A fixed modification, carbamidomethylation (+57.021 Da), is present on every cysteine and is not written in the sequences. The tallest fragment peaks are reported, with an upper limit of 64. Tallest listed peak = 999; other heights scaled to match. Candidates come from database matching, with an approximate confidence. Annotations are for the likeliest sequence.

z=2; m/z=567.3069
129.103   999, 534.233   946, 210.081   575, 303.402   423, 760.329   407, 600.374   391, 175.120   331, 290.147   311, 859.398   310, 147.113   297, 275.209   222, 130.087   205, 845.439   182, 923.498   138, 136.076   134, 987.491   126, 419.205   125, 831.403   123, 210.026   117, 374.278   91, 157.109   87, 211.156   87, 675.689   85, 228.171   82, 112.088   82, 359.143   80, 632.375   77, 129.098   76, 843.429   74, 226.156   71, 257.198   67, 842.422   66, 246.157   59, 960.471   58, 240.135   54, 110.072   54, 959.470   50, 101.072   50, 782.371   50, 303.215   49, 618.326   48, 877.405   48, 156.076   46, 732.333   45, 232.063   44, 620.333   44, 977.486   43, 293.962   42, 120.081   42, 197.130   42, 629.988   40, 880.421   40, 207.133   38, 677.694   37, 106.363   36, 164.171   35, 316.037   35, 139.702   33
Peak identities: y1+ +K 147.113; y2+ +K 275.209; y3+ +V 374.278; y5+ +PE 600.374; b3+ +RFD 419.205; b4+ +D 534.233; b6+ +PE 760.329; b7+ +V 859.398; b8+ +K 987.491; y1-H2O+ 129.103; y1-NH3+ 130.087; y2-H2O+ 257.198; y8-NH3+ 960.471; a6+ 732.333; a7+ 831.403; R-NH3 immonium 112.088; F immonium 120.081
Match: RFDDPEVKK
Match confidence: fairly high
Molecular formula: C50H80N14O16 | Calculated mass: 1132.5877 Da | Precursor mass error: +10.2 ppm | Intensity explained: 53% | Observed mass: 1132.599 Da | Residues the ladder does not order: R1-D3, P5-E6

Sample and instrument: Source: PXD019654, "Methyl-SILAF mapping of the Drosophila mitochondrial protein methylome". Organism of origin: Drosophila melanogaster. Digested with trypsin. Note that fragmentation was by HCD.